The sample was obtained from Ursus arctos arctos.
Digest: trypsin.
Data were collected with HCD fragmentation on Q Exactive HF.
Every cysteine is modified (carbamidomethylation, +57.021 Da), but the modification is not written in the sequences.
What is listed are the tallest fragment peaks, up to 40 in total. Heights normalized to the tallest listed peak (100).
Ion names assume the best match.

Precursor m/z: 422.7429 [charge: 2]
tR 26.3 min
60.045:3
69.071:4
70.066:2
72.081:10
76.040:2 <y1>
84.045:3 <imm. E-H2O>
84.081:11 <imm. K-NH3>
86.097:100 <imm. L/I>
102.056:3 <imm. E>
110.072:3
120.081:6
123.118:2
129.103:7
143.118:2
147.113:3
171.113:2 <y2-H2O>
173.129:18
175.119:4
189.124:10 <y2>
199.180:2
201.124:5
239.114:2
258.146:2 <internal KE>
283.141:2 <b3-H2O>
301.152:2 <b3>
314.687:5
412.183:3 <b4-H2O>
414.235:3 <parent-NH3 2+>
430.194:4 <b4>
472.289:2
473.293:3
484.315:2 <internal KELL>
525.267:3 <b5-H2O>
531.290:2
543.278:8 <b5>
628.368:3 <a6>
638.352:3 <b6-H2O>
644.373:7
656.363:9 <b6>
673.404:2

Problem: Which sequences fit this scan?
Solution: GDKELLIG
Estimated probability: 98%

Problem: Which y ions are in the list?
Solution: y1 and y2.

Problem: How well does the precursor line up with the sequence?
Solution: The calculated m/z is 422.7424, so the error is +1.3 ppm.

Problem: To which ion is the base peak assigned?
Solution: The ion observed at m/z 86.097 is imm. L/I. It represents the immonium ion of leucine or isoleucine.